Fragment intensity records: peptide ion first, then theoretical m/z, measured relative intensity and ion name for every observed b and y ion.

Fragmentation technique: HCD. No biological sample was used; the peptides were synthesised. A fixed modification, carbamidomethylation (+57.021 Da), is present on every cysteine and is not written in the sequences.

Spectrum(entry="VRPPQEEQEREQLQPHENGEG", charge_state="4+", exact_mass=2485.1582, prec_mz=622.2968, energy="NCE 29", peaks=[(256.177,28,"b2"),(289.674,19,"b5++"),(353.230,8,"b3"),(354.195,4,"b6++"),(418.717,13,"b7++"),(578.341,17,"b5"),(661.333,9,"b16+++"),(704.347,23,"b17+++"),(707.383,15,"b6"),(739.301,19,"y7"),(742.361,34,"b18+++"),(753.868,48,"b12++"),(761.368,100,"b19+++"),(804.383,89,"b20+++"),(810.410,32,"b13++"),(825.877,8,"y14++"),(874.440,54,"b14++"),(890.398,7,"y15++"),(954.920,10,"y16++"),(991.496,7,"b16++")])

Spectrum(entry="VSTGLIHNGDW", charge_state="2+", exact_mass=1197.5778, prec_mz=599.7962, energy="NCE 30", peaks=[(187.108,45,"b2"),(205.097,100,"y1"),(320.124,16,"y2"),(458.261,5,"b5"),(491.188,7,"y4"),(506.746,8,"y9++"),(628.247,66,"y5"),(741.331,36,"y6"),(854.416,15,"y7"),(911.437,49,"y8"),(994.495,30,"b10"),(1012.485,53,"y9"),(1099.517,44,"y10")])

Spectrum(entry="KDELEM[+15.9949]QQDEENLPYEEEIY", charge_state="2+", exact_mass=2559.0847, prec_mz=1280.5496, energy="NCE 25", peaks=[(182.081,3,"y1"),(295.165,5,"y2"),(424.208,3,"y3"),(486.256,5,"b4"),(553.250,5,"y4"),(615.298,10,"b5"),(682.293,5,"y5"),(753.307,3,"b12++"),(762.334,13,"b6"),(809.849,8,"b13++"),(858.375,5,"b14++"),(890.392,8,"b7"),(939.907,5,"b15++"),(942.409,100,"y7"),(1004.428,15,"b16++"),(1018.451,10,"b8"),(1055.493,10,"y8"),(1068.949,18,"b17++"),(1133.478,82,"b9"),(1169.536,3,"y9"),(1190.013,36,"b19++"),(1262.521,13,"b10"),(1391.563,5,"b11"),(1505.606,3,"b12"),(1618.690,10,"b13")])

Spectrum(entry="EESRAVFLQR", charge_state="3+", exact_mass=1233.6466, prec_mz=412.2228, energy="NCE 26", peaks=[(175.119,11,"y1"),(208.634,3,"y3++"),(282.169,8,"y4++"),(303.178,28,"y2"),(416.262,55,"y3"),(445.272,3,"y7++"),(488.788,29,"y8++"),(553.309,10,"y9++"),(563.330,100,"y4"),(573.263,2,"b5"),(662.398,4,"y5"),(672.331,5,"b6")])

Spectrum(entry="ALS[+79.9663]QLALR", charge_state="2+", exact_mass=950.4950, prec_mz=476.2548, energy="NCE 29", peaks=[(175.119,65,"y1"),(185.128,43,"b2"),(288.203,26,"y2"),(359.240,94,"y3"),(472.324,100,"y4"),(600.383,62,"y5"),(767.381,100,"y6")])

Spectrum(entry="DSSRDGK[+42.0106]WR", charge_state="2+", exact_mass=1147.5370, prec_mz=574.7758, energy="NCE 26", peaks=[(175.119,7,"y1"),(203.066,1,"b2"),(361.198,3,"y2"),(446.199,4,"b4"),(473.746,3,"y7++"),(517.262,100,"y8++"),(561.226,15,"b5"),(588.325,16,"y4"),(703.352,7,"y5"),(788.353,8,"b7"),(974.433,7,"b8")])

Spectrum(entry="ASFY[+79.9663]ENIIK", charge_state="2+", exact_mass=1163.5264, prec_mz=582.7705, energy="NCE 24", peaks=[(147.113,10,"y1"),(159.076,11,"b2"),(260.197,8,"y2"),(306.145,1,"b3"),(373.281,2,"y3"),(487.324,3,"y4"),(503.736,100,"y7++"),(547.252,48,"y8++"),(549.174,3,"b4"),(616.366,8,"y5"),(678.217,1,"b5"),(792.260,1,"b6"),(859.396,25,"y6"),(905.344,4,"b7"),(1006.465,21,"y7"),(1018.428,2,"b8"),(1093.497,2,"y8")])